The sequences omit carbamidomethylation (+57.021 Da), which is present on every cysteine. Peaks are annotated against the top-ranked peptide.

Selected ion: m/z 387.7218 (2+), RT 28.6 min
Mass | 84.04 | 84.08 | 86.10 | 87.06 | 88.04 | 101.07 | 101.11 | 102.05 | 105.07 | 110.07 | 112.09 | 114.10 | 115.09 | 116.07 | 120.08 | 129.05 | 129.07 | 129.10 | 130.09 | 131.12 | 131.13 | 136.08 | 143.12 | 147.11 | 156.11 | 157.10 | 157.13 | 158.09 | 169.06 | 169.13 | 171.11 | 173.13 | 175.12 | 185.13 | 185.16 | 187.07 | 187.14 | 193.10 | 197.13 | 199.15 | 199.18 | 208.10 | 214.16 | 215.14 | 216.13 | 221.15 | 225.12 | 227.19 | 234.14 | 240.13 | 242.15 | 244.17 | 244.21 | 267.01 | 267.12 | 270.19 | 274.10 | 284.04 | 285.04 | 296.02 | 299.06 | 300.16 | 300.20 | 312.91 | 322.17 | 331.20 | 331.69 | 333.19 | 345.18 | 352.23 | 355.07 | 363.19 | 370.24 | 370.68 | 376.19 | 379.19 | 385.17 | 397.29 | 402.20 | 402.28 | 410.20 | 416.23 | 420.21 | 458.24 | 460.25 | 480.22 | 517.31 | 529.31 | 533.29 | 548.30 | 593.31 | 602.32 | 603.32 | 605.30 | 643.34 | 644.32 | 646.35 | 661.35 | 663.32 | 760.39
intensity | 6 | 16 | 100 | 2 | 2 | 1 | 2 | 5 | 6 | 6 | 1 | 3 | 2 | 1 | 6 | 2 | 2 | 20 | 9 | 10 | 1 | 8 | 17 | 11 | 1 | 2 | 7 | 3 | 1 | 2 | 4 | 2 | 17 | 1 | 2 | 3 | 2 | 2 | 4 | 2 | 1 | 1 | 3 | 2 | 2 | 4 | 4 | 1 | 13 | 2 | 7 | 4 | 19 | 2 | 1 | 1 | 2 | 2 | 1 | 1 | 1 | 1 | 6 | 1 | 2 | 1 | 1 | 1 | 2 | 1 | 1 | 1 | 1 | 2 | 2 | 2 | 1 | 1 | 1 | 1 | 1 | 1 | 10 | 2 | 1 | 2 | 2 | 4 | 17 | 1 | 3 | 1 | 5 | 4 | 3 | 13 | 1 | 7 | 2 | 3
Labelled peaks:
imm(E-H2O) 84.04
imm(K-NH3) 84.08
imm(L/I) 86.10
imm(Q) 101.07
imm(K) 101.11
imm(E) 102.05
y1-H2O 129.10
y1-NH3 130.09
internal IG-CO 143.12
y1 147.11
internal GE-H2O 169.06
internal IG 171.11
internal GE 187.07
a2 214.16
y2-H2O 216.13
b2-NH3 225.12
y2 234.14
b2 242.15
internal GES 274.10
internal IGE 300.16
y6-H2O++ 322.17
y3-H2O 345.18
y3 363.19
y4-H2O 402.20
y4 420.21
y5 533.29
y6-H2O 643.34
y6-NH3 644.32
y6 661.35
Likeliest peptide: IQIGESK
Confidence in the match: very strong
Next best: none close
Modifications: none
Formula: C33H59N9O12
Monoisotopic mass: 773.4283 Da
Share of listed intensity explained: 58%
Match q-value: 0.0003
From protein: aspartyl aminopeptidase (EHI_021340, C4M049)
Location: 294-300
Observed mass: 773.429 Da
Stretches of unproven order: none

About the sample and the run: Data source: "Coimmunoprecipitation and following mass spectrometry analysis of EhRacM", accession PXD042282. Organism(s): Entamoeba histolytica HM-1:IMSS. Experimental condition: strain: HM-1:IMSS; material: trophozoites; genotype: HA-EhRacM overexpression; treatment: DSP crosslinking; medium: BIS medium; extract: anti-HA co-immunoprecipitation eluate. Proteins were cut into peptides with trypsin. The data come from Orbitrap Fusion Lumos.